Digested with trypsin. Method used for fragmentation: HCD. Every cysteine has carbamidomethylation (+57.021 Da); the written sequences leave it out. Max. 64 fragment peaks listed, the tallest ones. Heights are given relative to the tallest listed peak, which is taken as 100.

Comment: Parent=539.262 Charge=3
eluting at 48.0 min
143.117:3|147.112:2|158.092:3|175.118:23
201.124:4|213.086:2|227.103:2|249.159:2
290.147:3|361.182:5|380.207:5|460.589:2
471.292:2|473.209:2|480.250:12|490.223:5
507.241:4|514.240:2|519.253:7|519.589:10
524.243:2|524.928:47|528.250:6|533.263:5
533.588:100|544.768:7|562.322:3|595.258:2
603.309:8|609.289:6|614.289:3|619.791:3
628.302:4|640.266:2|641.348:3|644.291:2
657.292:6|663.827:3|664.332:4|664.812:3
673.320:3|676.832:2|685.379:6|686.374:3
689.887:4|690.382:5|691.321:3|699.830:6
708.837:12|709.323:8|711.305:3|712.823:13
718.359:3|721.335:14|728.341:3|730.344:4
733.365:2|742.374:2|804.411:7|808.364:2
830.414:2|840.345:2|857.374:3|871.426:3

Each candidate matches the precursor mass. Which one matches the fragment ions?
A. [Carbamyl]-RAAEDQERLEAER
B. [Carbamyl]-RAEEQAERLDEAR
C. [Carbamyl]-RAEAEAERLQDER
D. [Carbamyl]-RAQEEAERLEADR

Choice D ([Carbamyl]-RAQEEAERLEADR). How many b and y ions does each candidate match? 4 for A, 12 for B, 4 for C and 18 for D.

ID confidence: firm
Fragment assignments: parent-NH3+++ at 533.588 | y(1) at 175.118 | b(12)++ at 721.335 | b(12)-NH3++ at 712.823 | y(8)++ at 480.250 | y(12)++ at 708.837 | y(5) at 603.309 | y(9)++ at 544.768 | b(4) at 528.250 | b(5) at 657.292 | y(12)-H2O++ at 699.830 | y(10)++ at 609.289 | y(6)++ at 380.207 | y(3) at 361.182 | y(4) at 490.223 | parent-H2O+++ at 533.263 | b(10)++ at 628.302 | b(8)++ at 507.241 | b(11)++ iso1 at 664.332 | b(7) at 857.374 | b(10)-NH3++ at 619.791 | b(11)++ at 663.827 | y(1)-NH3 at 158.092 | y(11)++ at 673.320 | y(11)-NH3++ at 664.812 | b(6)-NH3 at 711.305 | y(7)-NH3 at 871.426 | y(2) at 290.147 | b(5)-NH3 at 640.266 | y(6)-NH3 at 742.374 | b(7)-NH3 at 840.345